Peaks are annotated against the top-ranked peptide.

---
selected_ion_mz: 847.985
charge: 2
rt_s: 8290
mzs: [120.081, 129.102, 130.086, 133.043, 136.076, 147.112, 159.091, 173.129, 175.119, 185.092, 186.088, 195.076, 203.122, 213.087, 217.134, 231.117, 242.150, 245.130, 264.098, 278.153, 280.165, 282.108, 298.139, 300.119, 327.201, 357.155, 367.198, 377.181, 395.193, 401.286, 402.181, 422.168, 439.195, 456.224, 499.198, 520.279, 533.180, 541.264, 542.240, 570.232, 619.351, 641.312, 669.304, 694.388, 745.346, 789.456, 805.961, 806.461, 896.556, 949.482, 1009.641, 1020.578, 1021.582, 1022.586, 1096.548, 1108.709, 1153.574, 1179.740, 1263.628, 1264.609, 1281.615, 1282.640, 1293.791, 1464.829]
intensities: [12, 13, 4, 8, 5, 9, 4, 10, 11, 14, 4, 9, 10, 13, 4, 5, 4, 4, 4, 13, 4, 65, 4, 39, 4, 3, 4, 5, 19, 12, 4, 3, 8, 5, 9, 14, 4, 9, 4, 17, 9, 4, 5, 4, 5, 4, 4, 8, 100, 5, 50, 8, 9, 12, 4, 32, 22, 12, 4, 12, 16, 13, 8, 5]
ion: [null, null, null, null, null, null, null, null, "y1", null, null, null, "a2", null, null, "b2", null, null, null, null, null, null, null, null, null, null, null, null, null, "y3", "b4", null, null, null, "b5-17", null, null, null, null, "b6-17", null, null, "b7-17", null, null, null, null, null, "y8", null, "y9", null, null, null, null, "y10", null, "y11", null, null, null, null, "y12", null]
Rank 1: MVGNNAVIPVLADILR
Assignment confidence: secure
Molecular formula: C75H131N21O21S
Cleavages seen: 8 of 15
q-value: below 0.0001
Species: Nematostella vectensis
Observed mass: 1693.955 Da
Residues whose order the peaks leave open: M1-V2, G3-N4, P9-D13
Apparently also in the isolation window: DPSIQGFC(cam)GIVEIMK, 2+, precursor 847.42. Ions: y1 147.112 | b2 213.087 | y2 278.153 | b3 300.119 | y4 520.279 | b5 541.264 | y5 619.351 | b7 745.346 | y7 789.456 | y8 949.482 | y9 1096.548 | y10 1153.574

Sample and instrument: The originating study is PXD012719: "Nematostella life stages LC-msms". The sample was prepared from Nematostella vectensis. The proteins underwent trypsin digestion. MS instrument: Q Exactive | fragmentation: HCD.